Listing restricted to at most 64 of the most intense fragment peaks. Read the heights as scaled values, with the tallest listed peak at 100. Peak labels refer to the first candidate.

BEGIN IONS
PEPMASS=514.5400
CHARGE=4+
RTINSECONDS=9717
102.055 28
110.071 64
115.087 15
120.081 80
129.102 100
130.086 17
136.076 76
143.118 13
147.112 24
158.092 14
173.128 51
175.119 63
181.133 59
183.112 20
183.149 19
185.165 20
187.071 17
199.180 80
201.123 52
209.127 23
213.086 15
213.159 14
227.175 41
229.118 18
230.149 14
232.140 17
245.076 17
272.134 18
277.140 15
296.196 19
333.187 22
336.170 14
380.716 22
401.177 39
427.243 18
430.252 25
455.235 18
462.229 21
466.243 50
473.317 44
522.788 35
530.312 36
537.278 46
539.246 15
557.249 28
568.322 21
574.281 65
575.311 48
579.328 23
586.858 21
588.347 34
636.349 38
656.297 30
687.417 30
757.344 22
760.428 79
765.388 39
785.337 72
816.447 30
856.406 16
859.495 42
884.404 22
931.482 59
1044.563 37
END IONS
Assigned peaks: 175.119 = y1, 232.140 = y2, 473.317 = y4, 588.347 = y5, 687.417 = y6, 816.447 = y7, 931.482 = y8, 466.243 = y8++, 1044.563 = y9, 522.788 = y9++, 579.328 = y10++, 230.149 = b2, 574.281 = b5, 336.170 = b6++, 158.092 = y1-NH3, 557.249 = b5-NH3, 102.055 = imm(E)
First choice: TKTENPLILIDEVDKIGR picked at isotope +1, probability 0.85; alternatively TKTEN(deam)PLILIDEVDKIGR, probability 0.05
Either deamidation, or the instrument picked a heavier isotope.
Modifications: none
Molecular formula: C90H156N24O30
Calculated mass: 2053.1419 Da
Bonds covered: 12 of 17
Protein match: Lon protease homolog, mitochondrial (LONP1, P36776)
Protein positions: 580-597
Order not shown by the fragments: T1-K2, T3-N5, K15-I16

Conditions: Sample species: Homo sapiens. The sample: material: fibroblast cells; treatment: interleukin 1-beta; extract: nuclear protein fraction; method: data-dependent LC-MS/MS, Q Exactive, label-free. Proteins were subjected to digestion with trypsin. Spectra were acquired by HCD fragmentation.